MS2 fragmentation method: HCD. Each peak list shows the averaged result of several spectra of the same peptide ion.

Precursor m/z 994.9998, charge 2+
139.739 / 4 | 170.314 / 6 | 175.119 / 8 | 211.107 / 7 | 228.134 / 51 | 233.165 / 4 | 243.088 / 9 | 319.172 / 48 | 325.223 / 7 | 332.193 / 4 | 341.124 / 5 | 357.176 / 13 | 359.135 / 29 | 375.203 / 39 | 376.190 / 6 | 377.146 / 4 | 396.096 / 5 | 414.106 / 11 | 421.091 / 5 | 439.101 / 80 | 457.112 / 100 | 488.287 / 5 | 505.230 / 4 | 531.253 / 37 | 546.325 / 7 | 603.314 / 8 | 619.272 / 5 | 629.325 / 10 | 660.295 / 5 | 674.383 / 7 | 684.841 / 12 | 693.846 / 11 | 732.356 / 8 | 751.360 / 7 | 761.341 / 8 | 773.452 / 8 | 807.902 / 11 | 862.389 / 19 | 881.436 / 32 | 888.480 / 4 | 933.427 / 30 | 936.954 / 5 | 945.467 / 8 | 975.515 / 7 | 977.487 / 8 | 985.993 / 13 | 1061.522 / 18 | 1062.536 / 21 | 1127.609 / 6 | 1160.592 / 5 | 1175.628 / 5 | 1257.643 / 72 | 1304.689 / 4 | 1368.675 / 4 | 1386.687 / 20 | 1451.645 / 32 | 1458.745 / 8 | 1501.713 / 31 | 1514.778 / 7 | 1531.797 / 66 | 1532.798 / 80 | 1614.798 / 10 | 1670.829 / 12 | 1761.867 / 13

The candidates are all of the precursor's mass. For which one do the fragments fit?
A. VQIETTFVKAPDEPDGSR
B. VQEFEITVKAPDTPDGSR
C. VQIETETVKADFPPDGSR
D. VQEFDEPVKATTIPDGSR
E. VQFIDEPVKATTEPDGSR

Answer: E, VQFIDEPVKATTEPDGSR. Ion matches (b and y): 10 for A, 10 for B, 9 for C, 11 for D and 28 for E.

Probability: 99%
Matched peaks: 175.119 is y1+, 211.107 is b2-NH3+, 228.134 is b2+, 319.172 is y3+, 325.223 is internal-PVK, 375.203 is b3+, 376.190 is internal-FID, 488.287 is b4+, 505.230 is internal-FIDE, 531.253 is y5+, 603.314 is b5+, 629.325 is y12++, 660.295 is y6+, 684.841 is y13-H2O++, 693.846 is y13++, 732.356 is b6+, 751.360 is y14++, 761.341 is y7+, 807.902 is y15++, 862.389 is y8+, 881.436 is y16++, 933.427 is y9+, 936.954 is y17-NH3++, 945.467 is y17++, 985.993 is parent-H2O++, 1061.522 is y10+, 1062.536 is y10+ M+1, 1127.609 is b10+, 1160.592 is y11+, 1257.643 is y12+, 1368.675 is y13-H2O+, 1386.687 is y13+, 1458.745 is b13+, 1501.713 is y14+, 1614.798 is y15+, 1670.829 is b15+, 1761.867 is y16+